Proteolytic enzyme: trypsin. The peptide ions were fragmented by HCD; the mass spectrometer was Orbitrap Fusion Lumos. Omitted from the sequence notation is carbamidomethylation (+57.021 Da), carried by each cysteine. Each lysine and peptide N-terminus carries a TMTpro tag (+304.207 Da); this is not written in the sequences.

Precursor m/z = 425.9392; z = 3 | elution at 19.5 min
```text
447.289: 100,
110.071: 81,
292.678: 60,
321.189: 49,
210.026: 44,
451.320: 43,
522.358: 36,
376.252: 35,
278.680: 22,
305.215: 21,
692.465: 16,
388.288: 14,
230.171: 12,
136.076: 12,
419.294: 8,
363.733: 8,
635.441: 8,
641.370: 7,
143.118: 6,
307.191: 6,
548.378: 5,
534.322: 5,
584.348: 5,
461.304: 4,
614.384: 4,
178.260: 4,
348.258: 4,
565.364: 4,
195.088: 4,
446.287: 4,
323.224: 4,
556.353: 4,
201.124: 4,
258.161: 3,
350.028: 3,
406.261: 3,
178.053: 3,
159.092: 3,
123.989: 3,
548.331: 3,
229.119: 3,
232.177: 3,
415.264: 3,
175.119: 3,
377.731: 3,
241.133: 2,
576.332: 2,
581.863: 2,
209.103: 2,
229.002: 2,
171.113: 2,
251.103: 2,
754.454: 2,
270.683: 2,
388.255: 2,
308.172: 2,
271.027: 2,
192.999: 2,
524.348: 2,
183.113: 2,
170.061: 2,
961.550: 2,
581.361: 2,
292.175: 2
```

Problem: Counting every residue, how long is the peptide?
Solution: Residues: 7.

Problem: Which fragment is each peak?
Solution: 451.320 -> y1+ +K, 522.358 -> y2+ +A, 635.441 -> y3+ +L, 692.465 -> y4+ +G, 415.264 -> y5++ +H, 376.252 -> b1+ +A, 447.289 -> b2+ +A, 584.348 -> b3+ +H, 292.678 -> b3++, 641.370 -> b4+ +G, 321.189 -> b4++, 754.454 -> b5+ +L, 377.731 -> b5++, 348.258 -> a1+, 419.294 -> a2+, 556.353 -> a3+, 143.118 -> internal GL-CO, 171.113 -> internal GL, 195.088 -> internal HG, 209.103 -> internal AH, 308.172 -> internal HGL, 110.071 -> imm H, 305.215 -> intact tag

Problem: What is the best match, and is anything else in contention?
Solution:
#1 AAHGLAK [confident, 99%]

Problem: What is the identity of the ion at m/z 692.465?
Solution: Assignment for m/z 692.465: y4+, i.e. the last 4 residues (GLAK), charge 1+.